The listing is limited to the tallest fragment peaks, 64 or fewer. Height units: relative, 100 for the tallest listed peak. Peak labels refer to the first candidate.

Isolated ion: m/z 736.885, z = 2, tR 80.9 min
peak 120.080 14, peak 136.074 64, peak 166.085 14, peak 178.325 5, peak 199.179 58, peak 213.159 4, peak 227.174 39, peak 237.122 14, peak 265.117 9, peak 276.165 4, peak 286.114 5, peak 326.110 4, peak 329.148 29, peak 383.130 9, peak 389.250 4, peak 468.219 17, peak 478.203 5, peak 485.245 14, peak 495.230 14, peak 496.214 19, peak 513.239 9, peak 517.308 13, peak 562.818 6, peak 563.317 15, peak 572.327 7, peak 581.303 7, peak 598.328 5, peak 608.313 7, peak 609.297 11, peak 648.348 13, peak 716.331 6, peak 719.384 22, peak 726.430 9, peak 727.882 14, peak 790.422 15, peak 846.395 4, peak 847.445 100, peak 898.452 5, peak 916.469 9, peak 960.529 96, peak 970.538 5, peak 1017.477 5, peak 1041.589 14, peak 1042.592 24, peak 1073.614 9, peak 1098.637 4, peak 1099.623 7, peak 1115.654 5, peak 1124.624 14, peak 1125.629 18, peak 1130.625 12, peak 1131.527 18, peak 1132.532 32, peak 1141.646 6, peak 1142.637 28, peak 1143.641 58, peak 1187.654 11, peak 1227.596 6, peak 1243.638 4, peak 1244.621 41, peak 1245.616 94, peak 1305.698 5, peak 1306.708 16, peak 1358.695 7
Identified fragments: y2 +TR 276.165 | y3 +L 389.250 | y5 +GA 517.308 | y6 +M 648.348 | y7 +A 719.384 | y8 +A 790.422 | y9 +G 847.445 | y10 +L 960.529 | y11 +I 1073.614 | y12 +G 1130.625 | y13 +G 1187.654 | b4 286.114 | b7 +GGI 513.239 | b5-NH3 326.110 | b6-NH3 383.130 | b7-H2O 495.230 | b7-NH3 496.214 | b8-H2O 608.313 | b8-NH3 609.297 | a7 485.245 | precursor-H2O^2+ 727.882
Peptide call: GGNGGGILGAAMGALTR
Estimated probability: 99%
Alternative assignments: none
Mods: none
Monoisotopic mass: 1471.7565 Da
From protein: ubiquitinyl hydrolase 1 (FGENESH: predicted gene_1.391, A0A0K3C7S1)
Protein's organism: Rhodotorula toruloides
Neutral mass: 1471.755 Da

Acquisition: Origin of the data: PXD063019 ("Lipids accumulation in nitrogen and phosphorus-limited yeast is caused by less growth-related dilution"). The study covers Yarrowia lipolytica and Rhodotorula toruloides. Sample conditions: strain: IFO0880; material: cells; method: label-free data-dependent acquisition, Orbitrap Fusion Lumos. The digest was prepared with trypsin. For these spectra the fragmentation method was HCD.